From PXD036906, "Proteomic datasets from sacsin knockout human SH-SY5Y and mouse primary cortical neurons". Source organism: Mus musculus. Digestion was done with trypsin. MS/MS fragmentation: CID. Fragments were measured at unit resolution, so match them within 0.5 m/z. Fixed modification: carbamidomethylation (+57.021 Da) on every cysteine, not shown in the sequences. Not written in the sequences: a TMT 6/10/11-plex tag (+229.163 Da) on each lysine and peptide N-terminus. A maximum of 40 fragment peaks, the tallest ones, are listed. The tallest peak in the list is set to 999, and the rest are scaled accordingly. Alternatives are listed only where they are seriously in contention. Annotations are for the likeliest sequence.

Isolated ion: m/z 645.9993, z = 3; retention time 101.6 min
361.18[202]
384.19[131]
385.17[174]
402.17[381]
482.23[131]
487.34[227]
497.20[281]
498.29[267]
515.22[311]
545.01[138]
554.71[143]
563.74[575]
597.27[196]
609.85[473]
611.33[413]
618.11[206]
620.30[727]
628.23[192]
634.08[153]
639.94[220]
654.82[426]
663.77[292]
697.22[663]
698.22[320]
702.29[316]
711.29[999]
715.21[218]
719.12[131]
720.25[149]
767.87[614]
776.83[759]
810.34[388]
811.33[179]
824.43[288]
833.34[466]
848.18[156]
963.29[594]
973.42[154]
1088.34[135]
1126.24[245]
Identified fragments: 402.17 (y3 +LNR); 515.22 (y4 +I); 628.23 (y5 +L); 697.22 (y6 +S[Dehydrated]); 810.34 (y7 +L); 973.42 (y8 +Y); 487.34 (y8++); 1088.34 (y9 +D); 545.01 (y9++); 361.18 (b1 +M); 618.11 (b3 +PC); 719.12 (b4 +T); 848.18 (b5 +E); 963.29 (b6 +D); 482.23 (b6++); 1126.24 (b7 +Y); 563.74 (b7++); 620.30 (b8++ +L); 654.82 (b9++ +S[Dehydrated]); 711.29 (b10++ +L); 767.87 (b11++ +I); 824.43 (b12++ +L); 497.20 (y4-H2O); 554.71 (b7-H2O++); 702.29 (b10-H2O++); 639.94 (p-H2O+++); 698.22 (y6 M+1); 811.33 (y7 M+1)
Candidate peptides: {"MPCTEDYLS[Dehydrated]LILNR": "probable"}
PTMs: dehydration on S9
Formula: C82[13C]4H139N20[15N]O25S2
Error: -1.9 ppm
Matched intensity: 72%
Taxon: Bos taurus